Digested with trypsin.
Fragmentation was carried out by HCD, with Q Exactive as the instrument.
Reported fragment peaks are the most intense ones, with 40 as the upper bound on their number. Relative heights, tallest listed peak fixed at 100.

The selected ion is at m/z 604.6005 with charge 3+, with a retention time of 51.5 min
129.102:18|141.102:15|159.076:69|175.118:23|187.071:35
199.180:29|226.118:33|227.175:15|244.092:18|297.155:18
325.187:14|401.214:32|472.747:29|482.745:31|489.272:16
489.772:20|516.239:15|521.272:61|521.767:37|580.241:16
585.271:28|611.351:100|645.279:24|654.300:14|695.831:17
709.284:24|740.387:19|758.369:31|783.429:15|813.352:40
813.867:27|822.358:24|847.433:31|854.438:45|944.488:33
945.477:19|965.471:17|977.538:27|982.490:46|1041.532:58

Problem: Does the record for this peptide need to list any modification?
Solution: Yes; oxidation on M14.

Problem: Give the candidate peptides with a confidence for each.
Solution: DAGNFDQNKLEEEM(ox)R
Probability correct: 99%

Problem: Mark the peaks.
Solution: 175.118 y1, 580.241 y4, 709.284 y5, 822.358 y6, 654.300 y10^2+, 813.352 y13^2+, 187.071 b2, 244.092 b3, 516.239 y4-64, 645.279 y5-64, 758.369 y6-64, 159.076 a2

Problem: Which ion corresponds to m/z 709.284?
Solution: For m/z 709.284, the assignment is y5: the last 5 residues (EEEMR), charge 1+.

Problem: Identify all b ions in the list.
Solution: b2 and b3.